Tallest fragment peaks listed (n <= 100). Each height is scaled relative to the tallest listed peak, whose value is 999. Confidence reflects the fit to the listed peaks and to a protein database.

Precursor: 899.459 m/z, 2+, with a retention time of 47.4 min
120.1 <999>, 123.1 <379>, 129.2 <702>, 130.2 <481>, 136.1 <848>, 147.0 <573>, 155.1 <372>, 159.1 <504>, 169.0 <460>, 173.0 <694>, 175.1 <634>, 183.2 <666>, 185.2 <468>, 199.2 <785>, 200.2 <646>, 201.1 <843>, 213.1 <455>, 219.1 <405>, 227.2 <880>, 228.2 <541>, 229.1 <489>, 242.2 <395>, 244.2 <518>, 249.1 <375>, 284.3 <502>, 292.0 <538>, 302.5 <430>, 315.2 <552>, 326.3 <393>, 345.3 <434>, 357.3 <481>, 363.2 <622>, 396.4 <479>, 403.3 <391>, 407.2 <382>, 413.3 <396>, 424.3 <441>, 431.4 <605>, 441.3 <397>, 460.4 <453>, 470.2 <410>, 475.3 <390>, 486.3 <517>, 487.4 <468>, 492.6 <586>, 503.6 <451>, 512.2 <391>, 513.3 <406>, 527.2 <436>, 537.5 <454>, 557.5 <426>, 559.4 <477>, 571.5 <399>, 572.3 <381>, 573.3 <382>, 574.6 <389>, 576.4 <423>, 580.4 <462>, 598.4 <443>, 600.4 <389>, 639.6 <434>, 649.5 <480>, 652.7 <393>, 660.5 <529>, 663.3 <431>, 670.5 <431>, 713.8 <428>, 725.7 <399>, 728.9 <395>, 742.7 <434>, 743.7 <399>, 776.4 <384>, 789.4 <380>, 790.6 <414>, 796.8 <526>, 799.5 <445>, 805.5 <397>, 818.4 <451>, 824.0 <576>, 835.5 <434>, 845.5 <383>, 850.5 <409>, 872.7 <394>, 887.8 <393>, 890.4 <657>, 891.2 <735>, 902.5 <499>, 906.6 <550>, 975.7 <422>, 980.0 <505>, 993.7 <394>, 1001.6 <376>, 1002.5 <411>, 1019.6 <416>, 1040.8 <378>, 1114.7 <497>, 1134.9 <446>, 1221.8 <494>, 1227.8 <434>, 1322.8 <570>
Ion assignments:
m/z 175.1: y1 +R
m/z 460.4: y4 +IAT
m/z 559.4: y5 +V
m/z 660.5: y6 +T
m/z 906.6: y8 +MD
m/z 1019.6: y9 +I
m/z 1134.9: y10 +D
m/z 1221.8: y11 +S
m/z 1322.8: y12 +T
m/z 363.2: b3 +QYA
m/z 890.4: precursor-H2O²⁺
m/z 136.1: immonium Y
Possible peptides:
#1 QYAITSDIMDTVIATR (confidence 0.99)
Calculated mass: 1796.8978 Da | Explained intensity: 14% | Bonds covered: 10 of 15 | Source protein: Phospho-2-dehydro-3-deoxyheptonate aldolase, Trp-sensitive (aroH, P57224) | Protein positions: 24-39 | Residues the ladder does not order: Q1-A3, M9-D10, I13-T15

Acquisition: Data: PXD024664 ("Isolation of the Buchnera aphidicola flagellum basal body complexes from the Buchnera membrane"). Sample: Buchnera aphidicola str. APS (Acyrthosiphon pisum). Sample conditions: strain: APS (symbiont of Acyrthosiphon pisum); material: Buchnera cells isolated from pea aphids; host: Acyrthosiphon pisum line LSR1, 4th instar. Digestion protease: trypsin. The mass spectrometer was Orbitrap Fusion. Low-resolution MS/MS; allow 0.5 m/z on fragment masses.